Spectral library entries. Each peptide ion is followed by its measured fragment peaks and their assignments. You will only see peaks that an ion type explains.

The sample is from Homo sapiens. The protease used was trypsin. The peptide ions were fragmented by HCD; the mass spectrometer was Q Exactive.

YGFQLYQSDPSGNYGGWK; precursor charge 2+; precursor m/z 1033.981
<pre>
147.1148 : 4 "y1"
159.0933 : 4 "W immonium"
205.0985 : 6 "GF internal"
214.1574 : 4 "QL-CO internal"
216.1010 : 4 "QS internal"
221.0942 : 6 "b2"
242.1516 : 7 "QL internal"
276.1361 : 16 "FQ internal"
277.1538 : 4 "LY internal"
292.1310 : 4 "YQ internal"
333.1569 : 16 "GFQ internal"
356.1615 : 2 "PSGN internal"
368.1657 : 13 "b3"
389.2174 : 3 "FQL internal"
390.2192 : 5 "y3"
405.2173 : 6 "QLY internal"
446.2456 : 10 "GFQL internal"
447.2390 : 15 "y4"
468.2252 : 3 "a4"
479.1971 : 5 "b4-NH3"
496.2221 : 19 "b4"
591.2819 : 4 "b5-H2O"
592.2787 : 4 "b5-NH3"
609.3068 : 18 "b5"
724.3438 : 7 "y6"
772.3641 : 7 "b6"
781.3642 : 8 "y7"
841.3943 : 3 "y15-H2O++"
841.8743 : 4 "y15-NH3++"
868.4008 : 6 "y8"
900.4081 : 4 "b7"
947.4237 : 4 "y9-H2O"
948.4293 : 7 "y9-NH3"
965.4576 : 100 "y9"
1080.4817 : 14 "y10"
1085.4714 : 3 "b9-NH3"
1102.4825 : 5 "b9"
1167.5208 : 37 "y11"
1278.5608 : 20 "y12-NH3"
1295.5701 : 20 "y12"
1441.5909 : 5 "y13-NH3"
1458.6167 : 45 "y13"
1571.6992 : 16 "y14"
</pre>
How sure: very high

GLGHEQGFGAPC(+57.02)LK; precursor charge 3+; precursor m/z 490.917
<pre>
102.0564 : 24 "E immonium"
110.0728 : 20 "H immonium"
120.0822 : 100 "F immonium"
129.1036 : 44 "y1-H2O"
130.0878 : 18 "y1-NH3"
143.1197 : 26 "a2"
147.1145 : 33 "y1"
171.1147 : 7 "b2"
259.1485 : 13 "y4++"
260.2012 : 14 "y2"
324.1367 : 8 "GHE internal"
420.2266 : 8 "y3"
499.2737 : 7 "y4-H2O"
517.2885 : 62 "y4"
588.3224 : 6 "y5"
622.3153 : 12 "y11++"
645.3475 : 41 "y6"
651.3311 : 9 "a7"
662.2839 : 8 "b7-NH3"
679.3159 : 19 "b7"
849.4139 : 5 "y8"
883.4066 : 6 "b9"
</pre>
How sure: very high

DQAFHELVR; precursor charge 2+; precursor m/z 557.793
<pre>
84.0453 : 15 "E-H2O immonium"
86.0975 : 100 "L/I immonium"
88.0407 : 11 "a1"
101.0723 : 15 "Q immonium"
102.0564 : 19 "E immonium"
110.0727 : 51 "H immonium"
120.0823 : 32 "F immonium"
158.0951 : 5 "y1-NH3"
175.1213 : 42 "y1"
227.0631 : 6 "b2-NH3"
244.0963 : 45 "b2"
274.1925 : 5 "y2"
315.1310 : 23 "b3"
327.1960 : 16 "y5++"
387.2776 : 7 "y3"
400.7279 : 9 "y6++"
436.2476 : 12 "y7++"
491.2683 : 6 "y8-H2O++"
491.7671 : 16 "y8-NH3++"
516.3223 : 19 "y4"
653.3796 : 35 "y5"
800.4486 : 23 "y6"
871.4880 : 27 "y7"
</pre>
How sure: very high